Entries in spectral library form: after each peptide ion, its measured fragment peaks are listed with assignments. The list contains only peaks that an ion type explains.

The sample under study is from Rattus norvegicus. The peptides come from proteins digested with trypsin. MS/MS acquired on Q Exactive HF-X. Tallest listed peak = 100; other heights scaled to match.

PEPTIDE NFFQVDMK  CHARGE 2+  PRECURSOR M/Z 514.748
```text
234.120 / 100 a2
245.090 / 7 b2-NH3
262.120 / 11 b2
278.150 / 56 y2
343.160 / 8 int(QVD)
393.180 / 30 y3
409.180 / 12 b3
490.230 / 15 int(FQVD)
492.250 / 26 y4
602.290 / 10 y5-H2O
603.280 / 22 y5-NH3
620.310 / 20 y5
767.380 / 41 y6
```
ID confidence: almost certain

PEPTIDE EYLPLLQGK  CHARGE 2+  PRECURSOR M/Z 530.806
```text
242.150 / 8 int(LQ)
265.120 / 100 a2
275.100 / 14 b2-H2O
293.110 / 44 b2
314.180 / 13 y3-H2O
315.170 / 20 y3-NH3
324.230 / 16 int(LPL)
328.210 / 43 y6(2+)
332.190 / 26 y3
445.280 / 39 y4
558.360 / 20 y5
655.410 / 100 y6
768.500 / 16 y7
```
ID confidence: almost certain